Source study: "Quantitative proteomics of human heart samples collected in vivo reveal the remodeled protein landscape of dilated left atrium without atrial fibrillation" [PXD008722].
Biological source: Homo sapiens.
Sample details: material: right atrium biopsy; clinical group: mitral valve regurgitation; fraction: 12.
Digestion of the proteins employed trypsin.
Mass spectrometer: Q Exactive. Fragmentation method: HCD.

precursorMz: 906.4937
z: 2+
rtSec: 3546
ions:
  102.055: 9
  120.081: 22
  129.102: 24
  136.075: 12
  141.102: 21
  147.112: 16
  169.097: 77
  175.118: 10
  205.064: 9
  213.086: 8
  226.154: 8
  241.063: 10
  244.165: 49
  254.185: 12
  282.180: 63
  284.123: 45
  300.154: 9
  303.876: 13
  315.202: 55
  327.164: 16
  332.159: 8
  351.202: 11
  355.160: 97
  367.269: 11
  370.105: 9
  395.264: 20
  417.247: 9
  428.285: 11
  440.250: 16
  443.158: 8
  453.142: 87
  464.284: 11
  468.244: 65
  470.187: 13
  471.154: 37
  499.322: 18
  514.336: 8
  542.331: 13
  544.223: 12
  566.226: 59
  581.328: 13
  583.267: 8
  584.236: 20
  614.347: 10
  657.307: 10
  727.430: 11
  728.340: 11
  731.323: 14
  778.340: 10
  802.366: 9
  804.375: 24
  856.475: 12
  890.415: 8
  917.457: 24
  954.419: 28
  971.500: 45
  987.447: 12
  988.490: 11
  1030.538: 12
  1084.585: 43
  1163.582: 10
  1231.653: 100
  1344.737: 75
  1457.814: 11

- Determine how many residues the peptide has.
  17 residues long.

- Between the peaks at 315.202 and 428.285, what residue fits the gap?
  Gap: 113.083 | Match: leucine or isoleucine (L/I) | Residue mass: 113.084

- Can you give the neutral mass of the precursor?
  Using (m/z − 1.00728) × 2, the mass is 1810.973 Da.

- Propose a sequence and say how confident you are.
  N(+0.98)APAIIFIDELDAIAPK (secure, 98%)

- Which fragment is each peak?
  - 147.112: y1
- 244.165: y2
- 315.202: y3
- 428.285: y4
- 499.322: y5
- 614.347: y6
- 727.430: y7
- 856.475: y8
- 971.500: y9
- 1084.585: y10
- 1231.653: y11
- 1344.737: y12
- 1457.814: y13
- 284.123: b3
- 355.160: b4
- 468.244: b5
- 581.328: b6
- 129.102: y1-H2O
- 226.154: y2-H2O
- 327.164: a4
- 440.250: a5
- 141.102: int AP-CO
- 169.097: int AP
- 282.180: int PAI
- 300.154: int LDA
- 395.264: int PAII
- 542.331: int PAIIF
- 102.055: imm E
- 120.081: imm F